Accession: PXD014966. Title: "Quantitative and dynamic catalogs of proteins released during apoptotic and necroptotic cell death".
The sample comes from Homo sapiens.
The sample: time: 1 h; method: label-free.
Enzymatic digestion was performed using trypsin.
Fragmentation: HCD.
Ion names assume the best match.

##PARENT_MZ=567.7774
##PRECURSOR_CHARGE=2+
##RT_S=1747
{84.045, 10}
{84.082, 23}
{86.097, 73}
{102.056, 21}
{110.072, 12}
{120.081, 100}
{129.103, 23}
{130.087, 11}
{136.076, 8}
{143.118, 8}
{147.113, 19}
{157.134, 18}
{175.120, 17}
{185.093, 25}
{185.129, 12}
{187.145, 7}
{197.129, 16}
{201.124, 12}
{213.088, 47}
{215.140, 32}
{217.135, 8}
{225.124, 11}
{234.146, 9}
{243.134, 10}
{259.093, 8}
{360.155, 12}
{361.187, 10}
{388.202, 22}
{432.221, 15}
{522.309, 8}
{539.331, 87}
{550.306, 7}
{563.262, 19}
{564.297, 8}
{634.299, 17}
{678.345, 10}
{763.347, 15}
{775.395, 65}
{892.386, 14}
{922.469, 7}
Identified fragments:
y1 147.113
y6 564.297
y7 678.345
y8 775.395
y8(2+) 388.202
y9 922.469
b2 213.088
b3 360.155
y1-H2O 129.103
y1-NH3 130.087
y2-NH3 201.124
a2 185.093
K-NH3 immonium 84.082
F immonium 120.081
Top hit: DPFPNSSTAAK, 0.99
PTMs: none
Formula: C49H75N13O18
Calculated mass: 1133.5353 Da
Bond coverage: 5 of 10
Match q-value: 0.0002
Protein: Disintegrin and metalloproteinase domain-containing protein 17 (ADAM17, P78536)
Species: Homo sapiens